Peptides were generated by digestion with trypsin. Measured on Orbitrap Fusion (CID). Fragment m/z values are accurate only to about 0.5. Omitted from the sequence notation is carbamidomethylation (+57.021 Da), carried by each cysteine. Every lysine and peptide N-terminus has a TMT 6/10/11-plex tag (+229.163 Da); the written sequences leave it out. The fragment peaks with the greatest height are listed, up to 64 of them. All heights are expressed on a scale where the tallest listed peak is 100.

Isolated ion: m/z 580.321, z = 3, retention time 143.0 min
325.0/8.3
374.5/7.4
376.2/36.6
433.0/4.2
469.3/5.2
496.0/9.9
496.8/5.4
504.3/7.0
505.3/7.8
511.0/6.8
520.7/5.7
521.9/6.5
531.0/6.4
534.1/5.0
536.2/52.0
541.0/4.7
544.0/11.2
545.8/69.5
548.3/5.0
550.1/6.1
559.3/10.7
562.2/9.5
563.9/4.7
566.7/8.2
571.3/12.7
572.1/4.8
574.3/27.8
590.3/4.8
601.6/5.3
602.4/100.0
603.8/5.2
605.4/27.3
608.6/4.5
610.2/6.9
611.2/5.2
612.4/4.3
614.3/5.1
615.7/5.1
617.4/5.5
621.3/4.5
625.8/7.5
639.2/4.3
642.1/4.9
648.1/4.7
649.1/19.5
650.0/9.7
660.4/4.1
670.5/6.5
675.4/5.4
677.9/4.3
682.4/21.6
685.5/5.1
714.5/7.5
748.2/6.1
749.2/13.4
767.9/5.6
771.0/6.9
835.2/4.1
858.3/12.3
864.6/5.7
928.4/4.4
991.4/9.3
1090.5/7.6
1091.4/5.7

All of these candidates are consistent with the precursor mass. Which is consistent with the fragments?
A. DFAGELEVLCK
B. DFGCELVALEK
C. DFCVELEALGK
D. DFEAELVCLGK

A, i.e. DFAGELEVLCK.

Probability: 0.98
Assignments:
- 376.2: y1
- 536.2: y2
- 325.0: y3^2
- 749.2: b5
- 991.4: b7
- 1090.5: b8
- 545.8: b8^2
- 602.4: b9^2
- 682.4: b10^2
- 496.0: y6^2 or b7^2
- 574.3: precursor-H2O^3
- 1091.4: b8+i